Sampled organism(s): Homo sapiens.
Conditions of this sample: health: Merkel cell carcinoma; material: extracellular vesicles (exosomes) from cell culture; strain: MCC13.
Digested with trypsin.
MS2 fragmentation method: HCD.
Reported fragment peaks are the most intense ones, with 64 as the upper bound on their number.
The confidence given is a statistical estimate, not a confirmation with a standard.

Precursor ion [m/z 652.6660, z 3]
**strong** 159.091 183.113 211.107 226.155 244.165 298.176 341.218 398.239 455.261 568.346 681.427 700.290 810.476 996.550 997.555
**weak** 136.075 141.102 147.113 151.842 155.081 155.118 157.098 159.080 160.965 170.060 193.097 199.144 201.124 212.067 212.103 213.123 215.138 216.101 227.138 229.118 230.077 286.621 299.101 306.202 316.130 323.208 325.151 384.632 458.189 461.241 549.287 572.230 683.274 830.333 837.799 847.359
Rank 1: [Acetyl]-VSNDNQFLWELIGGPPK
Match confidence: 99%
PTMs: acetylation on the N-terminus
Chemical formula: C90H134N22O27
Calculated mass: 1954.9789 Da
Error: -1.4 ppm
Matched intensity: 80%
Bond coverage: 14 of 16
Source protein: Thrombospondin-2 (THBS2, P35442)
Protein positions: 297-313
Species: Homo sapiens
Precursor neutral mass: 1954.976 Da
Residues whose order the peaks leave open: V1-S2, N3-D4
Marked peaks: y3 341.218, imm(W) 159.091, y5 455.261, y2 244.165, b6 700.290, y6 568.346, b2-H2O 211.107, y7 681.427, y9 isotope 997.555, y9 996.550, y4 398.239, y8 810.476, y2-H2O 226.155, a2 201.124, y1 147.113, b7 847.359, internal-WE 316.130, internal-GGP 212.103, b2 229.118, b5 572.230, b7-NH3 830.333, y3-H2O 323.208, b4 458.189, b3-H2O 325.151, y2-NH3 227.138, internal-ND 230.077, internal-GP 155.081